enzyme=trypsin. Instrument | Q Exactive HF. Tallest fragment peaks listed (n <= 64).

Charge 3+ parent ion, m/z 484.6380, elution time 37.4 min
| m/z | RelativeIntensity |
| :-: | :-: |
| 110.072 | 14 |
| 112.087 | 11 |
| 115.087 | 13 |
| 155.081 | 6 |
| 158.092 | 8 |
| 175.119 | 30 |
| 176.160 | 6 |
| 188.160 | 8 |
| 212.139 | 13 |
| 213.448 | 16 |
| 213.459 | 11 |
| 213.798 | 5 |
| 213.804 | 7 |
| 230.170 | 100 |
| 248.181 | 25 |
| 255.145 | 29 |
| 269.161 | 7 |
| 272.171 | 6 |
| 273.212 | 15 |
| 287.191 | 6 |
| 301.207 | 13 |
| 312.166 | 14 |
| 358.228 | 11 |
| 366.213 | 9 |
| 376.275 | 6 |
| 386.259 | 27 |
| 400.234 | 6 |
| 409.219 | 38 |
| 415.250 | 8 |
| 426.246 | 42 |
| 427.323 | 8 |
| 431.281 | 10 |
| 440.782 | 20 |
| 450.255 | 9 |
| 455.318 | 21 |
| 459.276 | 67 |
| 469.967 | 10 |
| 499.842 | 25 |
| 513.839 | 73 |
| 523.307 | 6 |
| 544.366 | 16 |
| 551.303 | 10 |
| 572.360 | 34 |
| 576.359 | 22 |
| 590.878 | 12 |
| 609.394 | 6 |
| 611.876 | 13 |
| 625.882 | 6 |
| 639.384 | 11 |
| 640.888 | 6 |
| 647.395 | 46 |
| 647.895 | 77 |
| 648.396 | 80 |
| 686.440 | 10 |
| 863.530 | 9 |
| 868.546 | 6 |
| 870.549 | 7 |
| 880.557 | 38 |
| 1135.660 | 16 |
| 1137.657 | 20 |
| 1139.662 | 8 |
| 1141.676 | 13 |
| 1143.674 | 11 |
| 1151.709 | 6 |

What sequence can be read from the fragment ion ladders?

Neutral precursor mass: 1450.892 Da, from m/z 484.6380 at charge 3+.

From a start of water plus a proton (19.018), the y ions read from the C-terminal end:
y1 175.119: +156.101 = R
y2 272.171: +97.052 = P
y4 426.246: +154.075 = maybe G + P; order not shown
y6 880.557: +454.311 = maybe K(+229.16) + P; order not shown
y(n) 1151.709: +271.152 = an unread stretch
Step from the last y ion to MH+: 300.19 = A with the terminal +229.16

b ions, from the N-terminus, starting at a proton (1.007):
b1 301.207: +300.200 = A with the terminal +229.16
b2 358.228: +57.021 = G
b3 459.276: +101.048 = T
b4 572.360: +113.084 = L/I

These steps get as far as [+229.1629]-AGTL<gap 454.311><gap 154.075>PR, leaving the gaps open. I and L are not distinguished.

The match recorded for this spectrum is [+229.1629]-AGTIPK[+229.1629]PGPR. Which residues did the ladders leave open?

PK[+229.1629] weighs 454.311, for the gap of 454.311.
PG weighs 154.074, for the gap of 154.075.
Whole peptide: calculated 1450.903 Da, measured 1450.892.

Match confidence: 99%
Fragment ions:
112.087  imm R-NH3
155.081  int. PG
158.092  y1-NH3
175.119  y1
230.170  tag ion
255.145  y2-NH3
272.171  y2
273.212  a1
301.207  b1
312.166  y3-NH3
358.228  b2
409.219  y4-NH3
426.246  y4
427.323  int. PK[+229.1629]-CO
431.281  a3
440.782  y6++
455.318  int. PK[+229.1629]
459.276  b3
513.839  b6++
544.366  a4
572.360  b4
576.359  y9++
590.878  b8++
609.394  int. PK[+229.1629]PG
863.530  y6-NH3
880.557  y6
1151.709  y9